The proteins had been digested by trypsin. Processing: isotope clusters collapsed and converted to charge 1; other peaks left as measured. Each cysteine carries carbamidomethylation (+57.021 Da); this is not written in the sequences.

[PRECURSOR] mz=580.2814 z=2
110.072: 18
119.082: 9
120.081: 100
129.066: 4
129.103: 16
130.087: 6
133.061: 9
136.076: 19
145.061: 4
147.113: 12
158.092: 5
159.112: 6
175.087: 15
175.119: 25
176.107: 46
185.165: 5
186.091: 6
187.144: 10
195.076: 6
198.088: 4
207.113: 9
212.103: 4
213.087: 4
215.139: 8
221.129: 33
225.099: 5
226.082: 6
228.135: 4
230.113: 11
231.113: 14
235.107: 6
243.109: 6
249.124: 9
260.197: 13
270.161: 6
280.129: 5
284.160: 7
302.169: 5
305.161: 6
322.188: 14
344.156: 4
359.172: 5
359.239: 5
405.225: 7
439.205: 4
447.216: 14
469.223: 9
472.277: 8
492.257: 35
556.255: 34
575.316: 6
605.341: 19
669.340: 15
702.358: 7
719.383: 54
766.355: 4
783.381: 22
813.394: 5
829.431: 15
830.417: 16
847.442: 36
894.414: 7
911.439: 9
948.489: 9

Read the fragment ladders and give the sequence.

At charge 2+, a precursor m/z of 580.2814 gives a neutral mass of 1158.548 Da.

Here is the y series, read from the C-terminus and starting from water plus a proton (19.018):
y1 175.119: +156.101 = R
y2 322.188: +147.069 = F
y3 469.223: +147.035 = M(+15.99)
y4 556.255: +87.032 = S
y5 669.340: +113.085 = L/I
y6 783.381: +114.041 = N
y7 911.439: +128.058 = Q
From the last y ion up to MH+: 248.12 = a gap that fits F + T (order open)

Together the steps give [248.12]QNLSM[Oxidation]FR, with each open stretch written as its mass. L stands for leucine or isoleucine, which have the same mass.

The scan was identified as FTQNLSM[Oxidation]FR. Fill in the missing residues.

248.12: FT, 248.116 by calculation
Peptide mass: 1158.549 Da (calculated).

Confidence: 0.99
Peak assignments:
Imm-F 120.081
y1-NH3 158.092
y1 175.119
a2 221.129
b2-H2O 231.113
b2 249.124
y2-NH3 305.161
y2 322.188
int TQN 344.156
b3-H2O 359.172
y3-CH4SO 405.225
y7-H2O^2 447.216
y3 469.223
y4-CH4SO 492.257
y4 556.255
y5-CH4SO 605.341
y5 669.340
y6-CH4SO 719.383
y6-NH3 766.355
y6 783.381
y7-CH4SO 847.442
y7-NH3 894.414
y7 911.439
y8-CH4SO 948.489